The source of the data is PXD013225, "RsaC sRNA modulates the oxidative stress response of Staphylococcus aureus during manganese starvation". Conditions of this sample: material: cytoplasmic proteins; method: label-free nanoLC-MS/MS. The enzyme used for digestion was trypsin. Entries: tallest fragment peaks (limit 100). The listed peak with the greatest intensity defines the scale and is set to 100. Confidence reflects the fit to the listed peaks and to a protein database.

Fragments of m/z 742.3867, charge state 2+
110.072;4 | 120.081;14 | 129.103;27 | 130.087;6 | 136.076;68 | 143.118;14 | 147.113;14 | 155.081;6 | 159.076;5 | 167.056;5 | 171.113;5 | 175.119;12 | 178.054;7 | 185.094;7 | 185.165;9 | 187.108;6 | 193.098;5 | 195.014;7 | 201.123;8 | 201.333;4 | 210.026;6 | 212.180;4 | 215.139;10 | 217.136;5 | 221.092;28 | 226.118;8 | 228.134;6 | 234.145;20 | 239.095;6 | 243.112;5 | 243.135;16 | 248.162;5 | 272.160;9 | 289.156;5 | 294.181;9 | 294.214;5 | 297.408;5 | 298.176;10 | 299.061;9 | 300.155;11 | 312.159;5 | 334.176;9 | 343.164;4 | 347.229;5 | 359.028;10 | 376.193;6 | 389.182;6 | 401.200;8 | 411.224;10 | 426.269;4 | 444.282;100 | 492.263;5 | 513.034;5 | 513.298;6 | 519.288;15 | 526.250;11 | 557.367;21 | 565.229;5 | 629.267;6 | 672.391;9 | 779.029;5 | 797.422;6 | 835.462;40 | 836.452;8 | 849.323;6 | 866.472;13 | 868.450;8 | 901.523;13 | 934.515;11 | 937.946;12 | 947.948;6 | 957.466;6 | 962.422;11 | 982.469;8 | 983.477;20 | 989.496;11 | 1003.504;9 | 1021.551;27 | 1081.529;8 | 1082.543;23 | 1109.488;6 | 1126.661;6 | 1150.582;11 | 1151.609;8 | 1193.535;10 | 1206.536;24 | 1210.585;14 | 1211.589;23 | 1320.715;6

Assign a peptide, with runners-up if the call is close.
YGLESVYDIPLSK
Chance of being right: 99%

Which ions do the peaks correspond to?
129.103 (y1-H2O), 130.087 (y1-NH3), 136.076 (imm Y), 147.113 (y1), 193.098 (a2), 221.092 (b2), 234.145 (y2), 298.176 (internal PLS), 300.155 (internal GLE), 334.176 (b3), 347.229 (y3), 426.269 (y4-H2O), 444.282 (y4), 557.367 (y5), 672.391 (y6), 835.462 (y7), 934.515 (y8), 1021.551 (y9), 1320.715 (y12)